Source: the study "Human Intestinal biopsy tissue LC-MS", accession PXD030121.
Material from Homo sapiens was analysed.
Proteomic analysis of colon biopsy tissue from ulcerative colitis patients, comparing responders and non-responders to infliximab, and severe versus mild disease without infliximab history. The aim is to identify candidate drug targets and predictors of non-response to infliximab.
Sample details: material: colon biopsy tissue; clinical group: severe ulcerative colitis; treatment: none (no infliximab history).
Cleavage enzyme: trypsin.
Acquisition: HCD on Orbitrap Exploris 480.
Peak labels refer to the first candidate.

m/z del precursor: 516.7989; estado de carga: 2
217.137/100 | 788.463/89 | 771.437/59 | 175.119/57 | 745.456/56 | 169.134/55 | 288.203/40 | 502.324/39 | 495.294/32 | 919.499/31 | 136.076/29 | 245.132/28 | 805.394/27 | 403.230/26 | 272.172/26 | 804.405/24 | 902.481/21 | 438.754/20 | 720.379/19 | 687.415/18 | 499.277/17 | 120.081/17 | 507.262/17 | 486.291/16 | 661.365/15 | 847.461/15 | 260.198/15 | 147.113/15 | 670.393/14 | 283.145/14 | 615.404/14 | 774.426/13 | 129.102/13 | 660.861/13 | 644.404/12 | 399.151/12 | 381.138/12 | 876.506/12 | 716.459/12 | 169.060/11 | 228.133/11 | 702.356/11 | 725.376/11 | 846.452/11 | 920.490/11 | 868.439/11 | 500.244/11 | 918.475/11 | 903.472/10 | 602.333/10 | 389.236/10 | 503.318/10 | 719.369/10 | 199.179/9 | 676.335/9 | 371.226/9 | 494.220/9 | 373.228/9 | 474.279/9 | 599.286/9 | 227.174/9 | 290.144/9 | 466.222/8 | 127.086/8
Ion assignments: y(1) at 175.119 | y(2) at 290.144 | y(3) at 403.230 | y(5) at 687.415 | y(6) at 788.463 | y(7) at 919.499 | b(2) at 245.132 | y(5)-17 at 670.393 | y(6)-17 at 771.437 | y(7)-17 at 902.481 | a(2) at 217.137
Likeliest peptide: IMTK(+43.01)LLDR [probable, 90%]
Formula: C44H81N13O13S
Precursor mass error: +3.4 ppm
Explained intensity: 34%
Protein match: Mast cell carboxypeptidase A (CPA3, P15088)
Position in protein: 202-209
Protein's organism: Homo sapiens
Residues whose order the peaks leave open: K4-L5